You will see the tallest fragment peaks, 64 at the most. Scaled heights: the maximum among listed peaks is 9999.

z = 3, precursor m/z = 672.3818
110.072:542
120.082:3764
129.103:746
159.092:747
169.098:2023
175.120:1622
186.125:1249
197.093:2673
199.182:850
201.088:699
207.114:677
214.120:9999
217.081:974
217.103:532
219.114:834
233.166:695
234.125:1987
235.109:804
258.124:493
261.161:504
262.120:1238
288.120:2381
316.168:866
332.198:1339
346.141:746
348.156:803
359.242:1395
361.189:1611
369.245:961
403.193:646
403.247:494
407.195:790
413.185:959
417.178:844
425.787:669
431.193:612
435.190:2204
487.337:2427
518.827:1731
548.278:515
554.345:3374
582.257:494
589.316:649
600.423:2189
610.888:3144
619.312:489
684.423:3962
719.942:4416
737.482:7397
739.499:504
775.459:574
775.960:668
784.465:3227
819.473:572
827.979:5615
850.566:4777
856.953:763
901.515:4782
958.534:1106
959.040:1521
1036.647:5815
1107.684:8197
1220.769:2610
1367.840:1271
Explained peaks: 175.120 (y1 +R); 359.242 (y3 +AL); 487.337 (y4 +K); 600.423 (y5 +I); 737.482 (y6 +H); 369.245 (y6++); 850.566 (y7 +I); 425.787 (y7++); 1036.647 (y8 +W); 518.827 (y8++); 1107.684 (y9 +A); 554.345 (y9++); 1220.769 (y10 +I); 610.888 (y10++); 1367.840 (y11 +F); 684.423 (y11++); 719.942 (y12++ +A); 784.465 (y13++ +E); 827.979 (y14++ +S); 901.515 (y15++ +F); 958.534 (y16++ +N); 214.120 (b2 +VN); 361.189 (b3 +F); 775.459 (y13-H2O++); 819.473 (y14-NH3++); 197.093 (b2-NH3); 431.193 (b4-NH3); 186.125 (a2); 201.088 (EA internal); 207.114 (FS-CO internal); 217.081 (SE internal); 219.114 (AF internal); 233.166 (FI-CO internal); 234.125 (NF-CO internal); 235.109 (FS internal); 258.124 (AW internal); 261.161 (FI internal); 262.120 (NF internal); 288.120 (SEA internal); 332.198 (AFI internal); 348.156 (EAF internal); 435.190 (FSEA internal); 110.072 (imm. H); 120.082 (imm. F); 159.092 (imm. W); 775.960 (y13-H2O++ M+1); 959.040 (y16++ M+1)
Proposed sequence: VNFSEAFIAWIHIKALR
Conf.: very high, 99%
Mods: none
Molecular formula: C97H147N25O22
Mass error: +4.1 ppm
Intensity explained: 90%
Cleavages seen: 15 of 16
Protein: V-type proton ATPase subunit C 2 (ATP6V1C2, Q8NEY4)
Position in protein: 330-346
Precursor neutral mass: 2014.124 Da

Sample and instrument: Sample organism: Homo sapiens. The proteins had been digested by trypsin. Fragmentation technique: HCD.